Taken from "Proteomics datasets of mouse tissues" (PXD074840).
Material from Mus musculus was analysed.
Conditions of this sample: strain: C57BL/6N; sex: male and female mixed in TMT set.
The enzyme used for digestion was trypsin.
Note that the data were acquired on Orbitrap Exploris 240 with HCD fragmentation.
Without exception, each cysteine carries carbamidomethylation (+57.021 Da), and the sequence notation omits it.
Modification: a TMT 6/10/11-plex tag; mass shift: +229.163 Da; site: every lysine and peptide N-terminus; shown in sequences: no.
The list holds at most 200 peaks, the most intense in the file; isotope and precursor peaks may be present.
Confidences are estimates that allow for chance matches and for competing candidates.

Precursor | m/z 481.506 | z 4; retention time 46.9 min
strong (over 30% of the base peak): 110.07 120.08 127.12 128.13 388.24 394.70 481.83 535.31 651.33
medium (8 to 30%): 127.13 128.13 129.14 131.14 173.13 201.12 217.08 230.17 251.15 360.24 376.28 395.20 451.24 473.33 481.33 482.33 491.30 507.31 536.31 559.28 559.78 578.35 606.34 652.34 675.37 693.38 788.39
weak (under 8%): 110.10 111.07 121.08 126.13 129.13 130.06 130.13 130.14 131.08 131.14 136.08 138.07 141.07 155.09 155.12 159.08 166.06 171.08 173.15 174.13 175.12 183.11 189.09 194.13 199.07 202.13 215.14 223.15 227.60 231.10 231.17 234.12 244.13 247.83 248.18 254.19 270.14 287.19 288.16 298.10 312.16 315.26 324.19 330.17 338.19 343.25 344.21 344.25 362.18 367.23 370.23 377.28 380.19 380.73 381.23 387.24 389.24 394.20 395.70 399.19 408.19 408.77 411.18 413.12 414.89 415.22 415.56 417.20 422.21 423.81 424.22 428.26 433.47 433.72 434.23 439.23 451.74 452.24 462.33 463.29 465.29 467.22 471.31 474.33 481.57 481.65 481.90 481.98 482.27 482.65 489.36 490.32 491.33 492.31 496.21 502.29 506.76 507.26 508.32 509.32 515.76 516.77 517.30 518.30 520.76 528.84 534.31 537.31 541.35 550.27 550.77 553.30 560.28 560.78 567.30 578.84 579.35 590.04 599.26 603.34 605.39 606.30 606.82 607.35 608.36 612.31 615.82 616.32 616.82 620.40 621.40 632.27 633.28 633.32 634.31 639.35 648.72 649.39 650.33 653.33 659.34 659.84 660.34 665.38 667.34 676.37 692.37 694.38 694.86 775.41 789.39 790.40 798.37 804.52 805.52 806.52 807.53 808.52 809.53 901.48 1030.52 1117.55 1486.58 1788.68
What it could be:
#1 GTFASLSELHCDK [99%]
Mods: only the fixed ones; Calculated monoisotopic mass: 1921.9973 Da; Matched intensity: 74%; Backbone bonds with an ion: 12 of 12; Residues whose order the peaks leave open: none
Fragment assignments: y1 at 376.28 | y2 at 491.30 | y3 at 651.33 | y4 at 788.39 | y4(2+) at 394.70 | y5 at 901.48 | y5(2+) at 451.24 | y6 at 1030.52 | y6(2+) at 515.76 | y7 at 1117.55 | y7(2+) at 559.28 | y8(2+) at 615.82 | y9(2+) at 659.34 | y10(2+) at 694.86 | b1 at 287.19 | b2 at 388.24 | b3 at 535.31 | b4 at 606.34 | b5 at 693.38 | y3-H2O at 633.32 | y3-NH3 at 634.31 | y6-H2O(2+) at 506.76 | y7-H2O(2+) at 550.27 | y8-H2O(2+) at 606.82 | y9-H2O(2+) at 650.33 | b2-H2O at 370.23 | b3-H2O at 517.30 | b5-H2O at 675.37 | a2 at 360.24 | a3 at 507.31 | a4 at 578.35 | a5 at 665.38 | internal AS-CO at 131.08 | internal AS-H2O at 141.07 | internal AS at 159.08 | internal SL-CO at 173.13 | internal SL-H2O at 183.11 | internal SE-CO at 189.09 | internal SE-H2O at 199.07 | internal SL at 201.12 | internal SE at 217.08 | internal LH-CO at 223.15 | internal LH at 251.15 | internal SLS-H2O at 270.14 | internal SLS at 288.16 | internal HC at 298.10 | internal LSE-H2O at 312.16 | internal LSE at 330.17 | internal ELH-H2O at 362.18 | internal ELH at 380.19 | internal LHC at 411.18 | internal HCD at 413.12 | internal SLSE at 417.20 | internal SELH at 467.22 | immonium H at 110.07 | immonium F at 120.08 | cleaved tag at 230.17 | tag reporter at 126.13 | tag reporter at 127.12 | tag reporter at 127.13 | tag reporter at 128.13 | tag reporter at 128.13 | tag reporter at 129.13 | tag reporter at 129.14 | tag reporter at 130.13 | tag reporter at 130.14 | tag reporter at 131.14 | tag reporter at 131.14 | immonium H iso1 at 111.07 | immonium F iso1 at 121.08 | internal SL-CO iso1 at 174.13 | internal SL iso1 at 202.13 | cleaved tag iso1 at 231.17 | y1 iso1 at 377.28 | b2 iso1 at 389.24 | y4(2+) iso1 at 395.20 | y4(2+) iso2 at 395.70 | y5(2+) iso1 at 451.74 | y5(2+) iso2 at 452.24 | y2 iso1 at 492.31 | y6-H2O(2+) iso1 at 507.26 | a3 iso1 at 508.32 | a3 iso2 at 509.32 | b3-H2O iso1 at 518.30 | b3 iso1 at 536.31 | b3 iso2 at 537.31 | y7-H2O(2+) iso1 at 550.77 | y7(2+) iso1 at 559.78 | y7(2+) iso2 at 560.28 | y7(2+) iso3 at 560.78 | a4 iso1 at 579.35 | b4 iso1 at 607.35 | b4 iso2 at 608.36 | y8(2+) iso1 at 616.32 | y8(2+) iso2 at 616.82 | y3 iso1 at 652.34 | y3 iso2 at 653.33 | y9(2+) iso1 at 659.84 | y9(2+) iso2 at 660.34 | b5-H2O iso1 at 676.37 | b5 iso1 at 694.38 | y4 iso1 at 789.39 | y4 iso2 at 790.40